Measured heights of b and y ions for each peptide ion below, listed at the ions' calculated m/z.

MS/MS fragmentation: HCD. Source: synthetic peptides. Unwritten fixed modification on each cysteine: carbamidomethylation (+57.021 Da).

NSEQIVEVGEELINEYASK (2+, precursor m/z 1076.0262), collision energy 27
- mz 147.113 abund 27 "y1"
- mz 202.082 abund 135 "b2"
- mz 234.145 abund 96 "y2"
- mz 305.182 abund 116 "y3"
- mz 331.125 abund 109 "b3"
- mz 459.183 abund 463 "b4"
- mz 468.245 abund 141 "y4"
- mz 572.267 abund 442 "b5"
- mz 597.288 abund 72 "y5"
- mz 671.336 abund 245 "b6"
- mz 711.331 abund 294 "y6"
- mz 800.378 abund 211 "b7"
- mz 824.415 abund 162 "y7"
- mz 899.447 abund 156 "b8"
- mz 937.499 abund 111 "y8"
- mz 956.468 abund 36 "b9"
- mz 1066.542 abund 132 "y9"
- mz 1085.511 abund 14 "b10"
- mz 1195.584 abund 149 "y10"
- mz 1214.554 abund 31 "b11"
- mz 1252.606 abund 1000 "y11"
- mz 1327.638 abund 36 "b12"
- mz 1351.674 abund 344 "y12"
- mz 1440.722 abund 20 "b13"
- mz 1480.717 abund 510 "y13"
- mz 1579.785 abund 409 "y14"
- mz 1692.869 abund 115 "y15"
- mz 1820.928 abund 25 "y16"

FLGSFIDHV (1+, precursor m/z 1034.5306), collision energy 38
- mz 255.145 abund 1000 "y2"
- mz 261.160 abund 590 "b2"
- mz 318.181 abund 223 "b3"
- mz 370.172 abund 416 "y3"
- mz 405.213 abund 240 "b4"
- mz 483.256 abund 84 "y4"
- mz 552.282 abund 81 "b5"

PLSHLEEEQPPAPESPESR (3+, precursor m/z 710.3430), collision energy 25
- mz 175.119 abund 10 "y1"
- mz 211.144 abund 6 "b2"
- mz 262.151 abund 28 "y2"
- mz 391.194 abund 5 "y3"
- mz 401.190 abund 141 "y7++"
- mz 403.706 abund 12 "b7++"
- mz 435.235 abund 15 "b4"
- mz 468.227 abund 30 "b8++"
- mz 485.235 abund 25 "y9++"
- mz 488.246 abund 21 "y4"
- mz 532.256 abund 188 "b9++"
- mz 533.762 abund 1000 "y10++"
- mz 548.319 abund 22 "b5"
- mz 575.278 abund 39 "y5"
- mz 580.783 abund 83 "b10++"
- mz 629.309 abund 29 "b11++"
- mz 662.312 abund 7 "y12++"
- mz 664.828 abund 44 "b12++"
- mz 677.362 abund 24 "b6"
- mz 704.321 abund 41 "y6"
- mz 791.355 abund 8 "y14++"
- mz 801.374 abund 235 "y7"
- mz 806.404 abund 29 "b7"
- mz 821.391 abund 5 "b15++"
- mz 872.411 abund 34 "y8"
- mz 935.447 abund 60 "b8"
- mz 969.464 abund 155 "y9"
- mz 1063.505 abund 280 "b9"
- mz 1066.516 abund 81 "y10"
- mz 1328.648 abund 18 "b12"

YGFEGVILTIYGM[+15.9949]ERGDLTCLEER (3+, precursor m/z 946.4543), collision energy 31
- mz 175.119 abund 1000 "y1"
- mz 221.092 abund 417 "b2"
- mz 304.162 abund 414 "y2"
- mz 368.160 abund 308 "b3"
- mz 497.203 abund 90 "b4"
- mz 624.804 abund 97 "y10++"
- mz 653.293 abund 202 "b6"
- mz 706.319 abund 86 "y5"
- mz 766.377 abund 99 "b7"
- mz 791.353 abund 163 "y13++"
- mz 872.885 abund 187 "y14++"
- mz 920.451 abund 366 "y7"
- mz 979.951 abund 482 "y16++"
- mz 1036.493 abund 603 "y17++"
- mz 1092.499 abund 197 "y9"
- mz 1093.035 abund 773 "y18++"
- mz 1142.569 abund 184 "y19++"
- mz 1171.080 abund 437 "y20++"
- mz 1235.601 abund 170 "y21++"
- mz 1248.600 abund 78 "y10"
- mz 1337.646 abund 130 "y23++"

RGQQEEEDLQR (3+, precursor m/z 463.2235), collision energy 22
- mz 152.092 abund 5 "y2++"
- mz 171.598 abund 13 "b3++"
- mz 175.119 abund 184 "y1"
- mz 208.634 abund 51 "y3++"
- mz 214.130 abund 191 "b2"
- mz 235.627 abund 152 "b4++"
- mz 266.148 abund 64 "y4++"
- mz 300.148 abund 367 "b5++"
- mz 303.178 abund 396 "y2"
- mz 330.669 abund 59 "y5++"
- mz 342.188 abund 440 "b3"
- mz 364.670 abund 180 "b6++"
- mz 395.190 abund 37 "y6++"
- mz 416.262 abund 349 "y3"
- mz 429.191 abund 53 "b7++"
- mz 459.712 abund 13 "y7++"
- mz 470.247 abund 796 "b4"
- mz 486.704 abund 58 "b8++"
- mz 523.741 abund 19 "y8++"
- mz 531.289 abund 850 "y4"
- mz 543.247 abund 14 "b9++"
- mz 599.290 abund 622 "b5"
- mz 607.276 abund 5 "b10++"
- mz 660.331 abund 1000 "y5"
- mz 728.332 abund 309 "b6"
- mz 789.374 abund 552 "y6"
- mz 857.375 abund 43 "b7"
- mz 918.416 abund 99 "y7"
- mz 972.402 abund 96 "b8"
- mz 1085.486 abund 9 "b9"

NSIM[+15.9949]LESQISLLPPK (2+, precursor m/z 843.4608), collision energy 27
- mz 147.113 abund 19 "y1"
- mz 202.082 abund 75 "b2"
- mz 244.166 abund 81 "y2"
- mz 315.166 abund 116 "b3"
- mz 341.218 abund 1000 "y3"
- mz 454.302 abund 56 "y4"
- mz 462.202 abund 125 "b4"
- mz 567.386 abund 12 "y5"
- mz 575.286 abund 30 "b5"
- mz 654.419 abund 70 "y6"
- mz 686.381 abund 9 "y12++"
- mz 704.328 abund 36 "b6"
- mz 742.923 abund 40 "y13++"
- mz 767.503 abund 38 "y7"
- mz 791.360 abund 10 "b7"
- mz 895.561 abund 41 "y8"
- mz 919.419 abund 16 "b8"
- mz 982.593 abund 171 "y9"
- mz 1032.503 abund 49 "b9"
- mz 1111.636 abund 173 "y10"
- mz 1119.535 abund 11 "b10"
- mz 1224.720 abund 168 "y11"
- mz 1232.619 abund 22 "b11"
- mz 1345.703 abund 51 "b12"
- mz 1371.755 abund 162 "y12"
- mz 1484.839 abund 10 "y13"

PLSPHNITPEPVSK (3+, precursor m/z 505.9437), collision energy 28
- mz 147.113 abund 261 "y1"
- mz 211.144 abund 351 "b2"
- mz 234.145 abund 216 "y2"
- mz 266.648 abund 235 "b5++"
- mz 298.176 abund 57 "b3"
- mz 323.669 abund 831 "b6++"
- mz 328.684 abund 161 "y6++"
- mz 379.208 abund 51 "y7++"
- mz 380.211 abund 553 "b7++"
- mz 395.229 abund 43 "b4"
- mz 430.266 abund 342 "y4"
- mz 430.735 abund 417 "b8++"
- mz 479.261 abund 73 "b9++"
- mz 532.288 abund 172 "b5"
- mz 543.783 abund 74 "b10++"
- mz 561.301 abund 399 "y10++"
- mz 592.309 abund 102 "b11++"
- mz 609.828 abund 164 "y11++"
- mz 646.331 abund 155 "b6"
- mz 653.344 abund 313 "y12++"
- mz 656.361 abund 1000 "y6"
- mz 709.886 abund 305 "y13++"
- mz 757.409 abund 549 "y7"
- mz 759.415 abund 91 "b7"
- mz 860.462 abund 93 "b8"
- mz 870.493 abund 116 "y8"
- mz 984.536 abund 67 "y9"

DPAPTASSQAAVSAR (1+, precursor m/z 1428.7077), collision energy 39
- mz 175.119 abund 219 "y1"
- mz 213.087 abund 56 "b2"
- mz 246.156 abund 50 "y2"
- mz 284.124 abund 81 "b3"
- mz 333.188 abund 60 "y3"
- mz 381.177 abund 26 "b4"
- mz 432.257 abund 41 "y4"
- mz 482.225 abund 29 "b5"
- mz 503.294 abund 52 "y5"
- mz 553.262 abund 36 "b6"
- mz 574.331 abund 67 "y6"
- mz 640.294 abund 24 "b7"
- mz 702.389 abund 45 "y7"
- mz 727.326 abund 9 "b8"
- mz 789.421 abund 45 "y8"
- mz 855.384 abund 16 "b9"
- mz 876.453 abund 26 "y9"
- mz 926.421 abund 23 "b10"
- mz 947.490 abund 46 "y10"
- mz 997.458 abund 11 "b11"
- mz 1048.538 abund 7 "y11"
- mz 1145.591 abund 51 "y12"
- mz 1216.628 abund 21 "y13"
- mz 1313.681 abund 1000 "y14"

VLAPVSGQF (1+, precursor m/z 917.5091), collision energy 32
- mz 166.086 abund 10 "y1"
- mz 213.160 abund 200 "b2"
- mz 284.197 abund 135 "b3"
- mz 294.145 abund 108 "y2"
- mz 351.166 abund 32 "y3"
- mz 381.250 abund 129 "b4"
- mz 438.198 abund 166 "y4"
- mz 480.318 abund 49 "b5"
- mz 537.267 abund 32 "y5"
- mz 567.350 abund 23 "b6"
- mz 624.372 abund 22 "b7"
- mz 634.320 abund 1000 "y6"
- mz 705.357 abund 206 "y7"
- mz 752.430 abund 21 "b8"